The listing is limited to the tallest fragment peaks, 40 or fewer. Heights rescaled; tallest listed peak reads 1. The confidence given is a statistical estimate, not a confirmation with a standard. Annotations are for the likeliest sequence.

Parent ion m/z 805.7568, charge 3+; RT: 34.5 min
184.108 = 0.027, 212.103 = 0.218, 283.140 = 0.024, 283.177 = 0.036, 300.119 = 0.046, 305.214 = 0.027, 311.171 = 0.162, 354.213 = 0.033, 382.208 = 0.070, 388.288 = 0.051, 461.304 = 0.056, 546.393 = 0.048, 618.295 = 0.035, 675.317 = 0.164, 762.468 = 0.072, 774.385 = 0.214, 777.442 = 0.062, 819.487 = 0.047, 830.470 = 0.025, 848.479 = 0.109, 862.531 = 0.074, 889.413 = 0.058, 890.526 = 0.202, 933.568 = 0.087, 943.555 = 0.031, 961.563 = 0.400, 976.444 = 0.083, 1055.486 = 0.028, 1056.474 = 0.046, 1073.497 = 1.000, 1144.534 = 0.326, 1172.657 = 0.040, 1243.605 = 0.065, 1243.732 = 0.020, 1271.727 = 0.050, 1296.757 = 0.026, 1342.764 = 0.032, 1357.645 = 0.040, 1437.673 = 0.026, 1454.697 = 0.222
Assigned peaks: [(618.30, "y7"), (675.32, "y8"), (774.39, "y9"), (889.41, "y10"), (976.44, "y11"), (1073.50, "y12"), (1144.53, "y13"), (1243.61, "y14"), (1357.65, "y15"), (1454.70, "y16"), (546.39, "b2"), (762.47, "b4"), (819.49, "b5"), (890.53, "b6"), (961.56, "b7"), (1172.66, "b9"), (1271.73, "b10"), (1342.76, "b11"), (1055.49, "y12-H2O"), (1056.47, "y12-NH3"), (1437.67, "y16-NH3"), (943.56, "b7-H2O"), (862.53, "a6"), (933.57, "a7"), (1243.73, "a10"), (184.11, "int(PN-CO)"), (212.10, "int(PN)"), (283.14, "int(APN)"), (300.12, "int(PSD)"), (311.17, "int(PNV)"), (382.21, "int(APNV)"), (305.21, "tag ion")]
Sequence: IK(+304.21)TDGAAPNVAPSDVGGGGGTNR
ID confidence: firm, 99%
Competing matches: nothing close
Modifications: a TMTpro tag on K2 | Chemical formula: C94[13C]7H168N30[15N]2O36 | Monoisotopic mass: 2414.2475 Da | Share of listed intensity explained: 91% | Bonds covered: 14 of 22 | From protein: Contactin-1 (Cntn1, Q63198) | Taxon: Rattus norvegicus | Stretches of unproven order: I1-K2, T3-D4, G17-R23

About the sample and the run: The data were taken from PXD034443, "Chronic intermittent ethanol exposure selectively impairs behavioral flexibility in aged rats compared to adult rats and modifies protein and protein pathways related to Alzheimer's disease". Source organism: Rattus norvegicus. Recorded for this sample: material: hippocampus; time: young adult (8 weeks old at start); tmt mix: ethanol gavage and water gavage rats; fraction: 17. The digestion used trypsin. The peptides were measured on Q Exactive HF.